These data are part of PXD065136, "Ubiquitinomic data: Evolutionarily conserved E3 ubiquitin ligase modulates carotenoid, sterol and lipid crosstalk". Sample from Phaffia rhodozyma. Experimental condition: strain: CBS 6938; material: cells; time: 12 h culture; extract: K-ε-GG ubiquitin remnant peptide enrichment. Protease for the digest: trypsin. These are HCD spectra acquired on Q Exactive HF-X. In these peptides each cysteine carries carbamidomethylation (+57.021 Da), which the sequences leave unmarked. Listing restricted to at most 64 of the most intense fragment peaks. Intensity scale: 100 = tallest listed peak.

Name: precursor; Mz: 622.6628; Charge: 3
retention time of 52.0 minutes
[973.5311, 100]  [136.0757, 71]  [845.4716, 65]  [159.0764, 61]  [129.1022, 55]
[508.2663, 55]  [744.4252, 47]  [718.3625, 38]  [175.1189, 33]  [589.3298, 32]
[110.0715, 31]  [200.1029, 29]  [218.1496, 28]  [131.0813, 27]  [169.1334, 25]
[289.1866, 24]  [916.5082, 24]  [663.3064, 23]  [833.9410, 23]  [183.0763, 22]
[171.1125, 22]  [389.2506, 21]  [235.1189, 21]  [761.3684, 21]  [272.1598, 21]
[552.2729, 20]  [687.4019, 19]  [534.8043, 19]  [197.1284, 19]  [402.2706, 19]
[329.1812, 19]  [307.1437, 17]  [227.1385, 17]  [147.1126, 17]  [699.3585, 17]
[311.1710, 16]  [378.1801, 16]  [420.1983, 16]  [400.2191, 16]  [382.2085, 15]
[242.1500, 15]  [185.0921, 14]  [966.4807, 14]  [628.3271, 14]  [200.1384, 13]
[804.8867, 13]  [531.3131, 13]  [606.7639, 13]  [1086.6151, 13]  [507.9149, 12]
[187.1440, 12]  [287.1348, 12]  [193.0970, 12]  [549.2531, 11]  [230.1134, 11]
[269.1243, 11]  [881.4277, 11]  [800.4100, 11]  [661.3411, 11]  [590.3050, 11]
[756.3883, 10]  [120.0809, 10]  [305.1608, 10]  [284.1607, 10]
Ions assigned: {"imm. H": 110.0715, "y1-H2O+": 129.1022, "y1+": 147.1126, "b2-NH3+": 183.0763, "b2+": 200.1029, "y2+": 389.2506, "y6-H2O++": 400.2191, "y4+": 589.3298, "y11++": 699.3585, "y6-NH3+": 800.4100, "y14++": 833.9410}
Top hit: AQGLVHQLDSEVAEK[+114.0429]K, 0.85
Chemical formula: C79H132N24O28
Theoretical neutral mass: 1864.9643 Da
Intensity explained: 19%
Cleavages seen: 5 of 15
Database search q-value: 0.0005
Protein: Uncharacterized protein (A0A0F7STT4)
Location: 66-81
Taxon: Phaffia rhodozyma
Neutral mass: 1864.967 Da
Order not fixed by the main ion series: A1-Q2, G3-V5, H6-V12, A13-E14
Probable second peptide in the scan: SALGATGGVEIAKA, 2+, precursor 622.85. Ions: b2+ 159.0764, y2+ 218.1496, b3+ 272.1598, y3+ 289.1866, b4+ 329.1812, y4+ 402.2706, y5+ 531.3131, y7+ 687.4019, y8+ 744.4252, y9+ 845.4716, y10+ 916.5082, y11+ 973.5311, y12+ 1086.6151